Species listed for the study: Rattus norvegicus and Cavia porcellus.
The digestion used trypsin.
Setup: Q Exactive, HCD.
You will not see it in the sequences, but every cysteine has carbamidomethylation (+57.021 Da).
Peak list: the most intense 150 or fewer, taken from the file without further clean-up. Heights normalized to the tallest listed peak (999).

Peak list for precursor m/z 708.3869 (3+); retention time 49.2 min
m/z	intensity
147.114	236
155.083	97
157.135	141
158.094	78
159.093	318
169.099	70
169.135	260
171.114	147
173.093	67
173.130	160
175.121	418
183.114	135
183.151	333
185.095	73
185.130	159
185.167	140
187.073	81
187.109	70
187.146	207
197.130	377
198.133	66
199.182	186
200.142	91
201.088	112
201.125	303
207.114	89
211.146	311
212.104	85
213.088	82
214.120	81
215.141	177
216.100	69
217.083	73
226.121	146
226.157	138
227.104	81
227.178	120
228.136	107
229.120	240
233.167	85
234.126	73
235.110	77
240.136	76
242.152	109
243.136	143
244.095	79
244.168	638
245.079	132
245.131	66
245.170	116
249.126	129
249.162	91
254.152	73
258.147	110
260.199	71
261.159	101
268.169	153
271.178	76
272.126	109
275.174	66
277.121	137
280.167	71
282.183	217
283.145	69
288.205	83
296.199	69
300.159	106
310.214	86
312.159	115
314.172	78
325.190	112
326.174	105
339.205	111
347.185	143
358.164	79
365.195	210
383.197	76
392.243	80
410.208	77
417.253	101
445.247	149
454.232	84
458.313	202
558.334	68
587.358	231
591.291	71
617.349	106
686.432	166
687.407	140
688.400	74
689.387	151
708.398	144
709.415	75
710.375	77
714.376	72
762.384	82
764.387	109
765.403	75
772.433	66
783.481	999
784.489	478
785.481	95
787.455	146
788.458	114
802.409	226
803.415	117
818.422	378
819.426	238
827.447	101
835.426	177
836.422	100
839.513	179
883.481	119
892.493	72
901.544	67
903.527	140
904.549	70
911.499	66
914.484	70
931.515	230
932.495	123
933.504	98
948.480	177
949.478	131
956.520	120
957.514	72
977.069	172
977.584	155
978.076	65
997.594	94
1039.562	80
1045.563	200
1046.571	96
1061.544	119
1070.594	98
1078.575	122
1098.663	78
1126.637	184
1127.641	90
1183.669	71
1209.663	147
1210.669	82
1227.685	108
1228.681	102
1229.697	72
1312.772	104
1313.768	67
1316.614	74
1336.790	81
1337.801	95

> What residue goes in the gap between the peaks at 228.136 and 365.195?
The interval measures 137.059 and matches histidine (H), residue mass 137.059.

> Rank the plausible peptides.
NLHPLNELFPLAYIEDPK
Conf.: 99%

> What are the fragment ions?
y1 = 147.114 | a2 = 200.142 | y2-H2O = 226.157 | b2 = 228.136 | y2 = 244.168 | y2 iso1 = 245.170 | b3-H2O = 347.185 | b3 = 365.195 | y6 = 764.387 | b7 = 818.422 | b7 iso1 = 819.426 | y7 = 835.426 | y7 iso1 = 836.422 | b8-NH3 = 914.484 | y9 = 1045.563 | y9 iso1 = 1046.571 | b9-NH3 = 1061.544 | b9 = 1078.575
Further peaks fit a co-eluting peptide: GIFEALRPLETLPVEGLIR/3 at m/z 708.42, with b2 = 171.114 | y1 = 175.121 | y2 = 288.205 | y4 = 458.313 | y5 = 587.358 | y7 = 783.481 | b7 = 787.455 | b9 = 997.594 | b10 = 1126.637 | b11 = 1227.685 | y12 = 1336.790